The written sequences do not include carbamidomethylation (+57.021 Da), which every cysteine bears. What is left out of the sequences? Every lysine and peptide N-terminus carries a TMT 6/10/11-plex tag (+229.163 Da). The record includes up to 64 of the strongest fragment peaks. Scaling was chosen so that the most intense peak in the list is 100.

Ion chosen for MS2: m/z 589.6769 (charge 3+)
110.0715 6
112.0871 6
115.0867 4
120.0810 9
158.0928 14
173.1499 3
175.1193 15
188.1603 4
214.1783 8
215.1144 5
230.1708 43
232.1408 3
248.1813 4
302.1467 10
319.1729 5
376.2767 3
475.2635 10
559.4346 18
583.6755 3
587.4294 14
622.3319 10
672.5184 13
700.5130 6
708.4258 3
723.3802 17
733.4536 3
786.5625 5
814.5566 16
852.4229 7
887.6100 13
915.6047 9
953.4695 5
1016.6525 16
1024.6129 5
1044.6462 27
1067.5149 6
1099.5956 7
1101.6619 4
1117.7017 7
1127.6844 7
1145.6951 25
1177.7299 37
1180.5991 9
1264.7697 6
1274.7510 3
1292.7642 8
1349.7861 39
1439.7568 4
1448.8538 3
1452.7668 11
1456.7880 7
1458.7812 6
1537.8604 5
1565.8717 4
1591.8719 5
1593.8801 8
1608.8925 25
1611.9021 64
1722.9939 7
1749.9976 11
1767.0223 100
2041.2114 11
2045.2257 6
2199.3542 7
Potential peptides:
1. KLNTETFGVSGR, 0.99
PTMs: only the fixed ones
Molecular formula: C72[13C]8H133N19[15N]2O23
Error: -0.2 ppm
Intensity explained: 65%
Species: Homo sapiens
Matched peaks:
110.0715 6 ?
112.0871 6 immonium R-NH3
115.0867 4 ?
120.0810 9 immonium F
158.0928 14 y1-NH3
173.1499 3 ?
175.1193 15 y1
188.1603 4 ?
214.1783 8 ?
215.1144 5 y2-NH3
230.1708 43 cleaved tag
232.1408 3 y2
248.1813 4 ?
302.1467 10 y3-NH3
319.1729 5 y3
376.2767 3 ?
475.2635 10 y5
559.4346 18 a1
583.6755 3 p-H2O^3
587.4294 14 b1
622.3319 10 y6
672.5184 13 a2
700.5130 6 b2
708.4258 3 ?
723.3802 17 y7
733.4536 3 ?
786.5625 5 a3
814.5566 16 b3
852.4229 7 y8
887.6100 13 a4
915.6047 9 b4
953.4695 5 y9
1016.6525 16 a5
1024.6129 5 ?
1044.6462 27 b5
1067.5149 6 y10
1099.5956 7 ?
1101.6619 4 ?
1117.7017 7 a6
1127.6844 7 b6-H2O
1145.6951 25 b6
1177.7299 37 ?
1180.5991 9 y11
1264.7697 6 a7
1274.7510 3 b7-H2O
1292.7642 8 b7
1349.7861 39 b8
1439.7568 4 ?
1448.8538 3 b9
1452.7668 11 ?
1456.7880 7 ?
1458.7812 6 ?
1537.8604 5 ?
1565.8717 4 ?
1591.8719 5 ?
1593.8801 8 ?
1608.8925 25 ?
1611.9021 64 ?
1722.9939 7 ?
1749.9976 11 ?
1767.0223 100 p
2041.2114 11 ?
2045.2257 6 ?
2199.3542 7 ?

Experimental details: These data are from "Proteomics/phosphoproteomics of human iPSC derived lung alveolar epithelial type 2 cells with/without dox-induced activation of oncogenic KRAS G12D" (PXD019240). organism=Homo sapiens. Sample details: strain: iPSC line with NKX2-1 GFP and SFTPC tdTomato reporters; material: iPSC-derived alveolar epithelial type 2 cells; genotype: doxycycline-inducible KRAS G12D in AAVS1; extract: whole proteome; tmt mix: doxycycline vs vehicle. Protease used: trypsin. Data were collected on Q Exactive HF-X. The software merged each recognised isotope cluster into one peak at charge 1.